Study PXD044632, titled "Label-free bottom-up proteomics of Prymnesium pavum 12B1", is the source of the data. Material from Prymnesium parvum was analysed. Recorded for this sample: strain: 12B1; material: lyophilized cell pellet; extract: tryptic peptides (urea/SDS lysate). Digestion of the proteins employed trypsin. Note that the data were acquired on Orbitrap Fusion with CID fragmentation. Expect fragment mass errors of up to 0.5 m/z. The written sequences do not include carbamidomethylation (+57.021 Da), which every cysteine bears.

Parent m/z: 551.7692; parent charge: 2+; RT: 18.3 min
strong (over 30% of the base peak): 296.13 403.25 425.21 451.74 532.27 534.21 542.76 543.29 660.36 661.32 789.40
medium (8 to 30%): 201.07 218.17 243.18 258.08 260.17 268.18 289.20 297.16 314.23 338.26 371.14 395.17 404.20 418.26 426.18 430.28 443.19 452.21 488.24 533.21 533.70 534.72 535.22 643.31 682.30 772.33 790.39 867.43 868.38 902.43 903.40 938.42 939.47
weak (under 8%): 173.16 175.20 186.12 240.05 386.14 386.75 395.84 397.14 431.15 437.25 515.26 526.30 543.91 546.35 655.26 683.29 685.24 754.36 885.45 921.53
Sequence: EALEQENAAK
Match confidence: high, 99%
Other possibilities: none in contention
Mods: none
Chemical formula: C45H75N13O19
Error: -5.8 ppm
Share of listed intensity explained: 65%
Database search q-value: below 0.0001
Peak annotations: 218.17 y2, 289.20 y3, 403.25 y4, 532.27 y5, 660.36 y6, 789.40 y7, 395.17 y7++, 902.43 y8, 451.74 y8++, 201.07 b2, 314.23 b3, 443.19 b4, 515.26 y5-NH3, 643.31 y6-NH3, 772.33 y7-NH3, 296.13 b3-H2O, 425.21 b4-H2O, 682.30 b6-H2O, 867.43 b8-H2O, 938.42 b9-H2O, 173.16 a2, 542.76 precursor-H2O++, 404.20 y4 13C, 426.18 b4-H2O 13C, 533.21 y5 13C, 661.32 y6 13C, 790.39 y7 13C, 903.40 y8 13C, 939.47 b9-H2O 13C